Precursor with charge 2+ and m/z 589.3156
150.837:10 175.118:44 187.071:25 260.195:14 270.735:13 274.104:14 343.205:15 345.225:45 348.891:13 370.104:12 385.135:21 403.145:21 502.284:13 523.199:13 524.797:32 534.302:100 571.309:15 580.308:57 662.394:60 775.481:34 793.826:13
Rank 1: ESGEIKPVYR [very strong, 99%]
Calculated monoisotopic mass: 1176.6139 Da
Backbone bonds with an ion: 6 of 9
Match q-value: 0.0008
Species: Aquifex aeolicus
Measured neutral mass: 1176.617 Da
Stretches of unproven order: S2-G3, P7-Y9
Fragment assignments:
* 175.118 = y1
* 187.071 = internal-GE
* 274.104 = b3
* 385.135 = b4-H2O
* 403.145 = b4
* 524.797 = y9²⁺
* 534.302 = y4
* 580.308 = precursor-H2O²⁺
* 662.394 = y5
* 775.481 = y6

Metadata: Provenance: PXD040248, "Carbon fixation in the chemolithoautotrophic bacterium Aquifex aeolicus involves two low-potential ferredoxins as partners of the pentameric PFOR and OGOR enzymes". organism=Aquifex aeolicus. Experimental condition: strain: VF5; material: cells; medium: SME mineral medium with thiosulfate under H2/CO2; time: late exponential phase; extract: total protein extract (5% SDS), S-Trap digestion. Peptides were generated by digestion with trypsin. The peptide ions were fragmented by HCD; the mass spectrometer was Q Exactive.